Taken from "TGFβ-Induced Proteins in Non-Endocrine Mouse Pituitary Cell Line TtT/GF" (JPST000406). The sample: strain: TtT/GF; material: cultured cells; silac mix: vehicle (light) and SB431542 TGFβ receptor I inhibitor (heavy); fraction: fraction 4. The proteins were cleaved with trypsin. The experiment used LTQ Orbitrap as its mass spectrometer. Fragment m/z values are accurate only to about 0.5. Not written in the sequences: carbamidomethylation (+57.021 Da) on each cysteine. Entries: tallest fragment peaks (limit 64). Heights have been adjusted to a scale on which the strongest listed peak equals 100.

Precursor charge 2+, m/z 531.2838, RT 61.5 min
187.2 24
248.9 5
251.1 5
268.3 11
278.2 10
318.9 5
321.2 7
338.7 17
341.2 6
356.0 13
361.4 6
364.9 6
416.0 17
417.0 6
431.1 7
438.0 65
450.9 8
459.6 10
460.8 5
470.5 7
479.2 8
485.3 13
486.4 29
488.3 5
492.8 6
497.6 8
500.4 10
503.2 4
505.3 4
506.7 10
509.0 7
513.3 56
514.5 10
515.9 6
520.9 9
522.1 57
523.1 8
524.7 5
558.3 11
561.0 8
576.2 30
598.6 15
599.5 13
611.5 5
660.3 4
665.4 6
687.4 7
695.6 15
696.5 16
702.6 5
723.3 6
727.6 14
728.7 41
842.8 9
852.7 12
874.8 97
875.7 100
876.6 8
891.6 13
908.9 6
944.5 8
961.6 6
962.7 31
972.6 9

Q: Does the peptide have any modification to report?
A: Yes, it has a heavy SILAC label on K9.

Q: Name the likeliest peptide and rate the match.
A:
- VSFELFADK(+6) (prob. 99%)

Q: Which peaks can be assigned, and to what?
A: [(187.2, "b2"), (268.3, "y2"), (356.0, "y6-H2O²⁺"), (364.9, "y6²⁺"), (486.4, "y4"), (522.1, "p-H2O²⁺"), (723.3, "b6"), (728.7, "y6"), (875.7, "y7"), (876.6, "y7 iso1"), (891.6, "b8-H2O"), (962.7, "y8")]

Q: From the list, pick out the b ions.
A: b2 and b6.